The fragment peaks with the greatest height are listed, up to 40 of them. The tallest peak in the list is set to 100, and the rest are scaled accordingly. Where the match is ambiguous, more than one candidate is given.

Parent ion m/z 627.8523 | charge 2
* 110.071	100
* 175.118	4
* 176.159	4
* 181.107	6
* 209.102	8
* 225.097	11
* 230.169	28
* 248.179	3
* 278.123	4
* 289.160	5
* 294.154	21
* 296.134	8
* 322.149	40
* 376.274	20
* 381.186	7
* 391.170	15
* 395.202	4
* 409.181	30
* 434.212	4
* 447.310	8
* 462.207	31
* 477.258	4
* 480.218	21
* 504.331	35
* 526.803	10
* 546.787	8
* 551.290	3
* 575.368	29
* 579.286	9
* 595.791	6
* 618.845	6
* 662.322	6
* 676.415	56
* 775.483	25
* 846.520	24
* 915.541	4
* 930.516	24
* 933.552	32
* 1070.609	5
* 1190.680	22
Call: (ac)-AAHSAVTAGAK(tmt) (prob. 0.99)
Calculated mass: 1253.6931 Da
Error: -2.4 ppm
Explained intensity: 88%
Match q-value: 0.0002
Protein: V-type proton ATPase subunit F (NEMVEDRAFT_v1g226158, A7RG58)
Location: 2-12
Taxon: Nematostella vectensis
Residues the ladder does not order: A1-A2
Peak annotations: 376.274 -> y1, 447.310 -> y2, 504.331 -> y3, 575.368 -> y4, 676.415 -> y5, 775.483 -> y6, 846.520 -> y7, 933.552 -> y8, 1070.609 -> y9, 322.149 -> b3, 409.181 -> b4, 480.218 -> b5, 579.286 -> b6, 915.541 -> y8-18, 526.803 -> y9-18(2+), 391.170 -> b4-18, 462.207 -> b5-18, 662.322 -> b7-18, 294.154 -> a3, 381.186 -> a4, 551.290 -> a6, 618.845 -> parent-18(2+), 181.107 -> AH-28 internal, 209.102 -> AH internal, 225.097 -> HS internal, 278.123 -> AHS-18 internal, 296.134 -> AHS internal, 395.202 -> HSAV internal, 110.071 -> imm H, 230.169 -> tag ion

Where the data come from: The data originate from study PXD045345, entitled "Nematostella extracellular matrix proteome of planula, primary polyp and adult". Species: Nematostella vectensis. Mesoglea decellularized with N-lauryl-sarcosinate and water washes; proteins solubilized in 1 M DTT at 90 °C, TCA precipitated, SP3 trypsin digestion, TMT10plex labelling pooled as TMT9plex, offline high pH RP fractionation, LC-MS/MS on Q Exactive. The sample: material: decellularized mesoglea (extracellular matrix). Cleaved with trypsin. MS used: Q Exactive.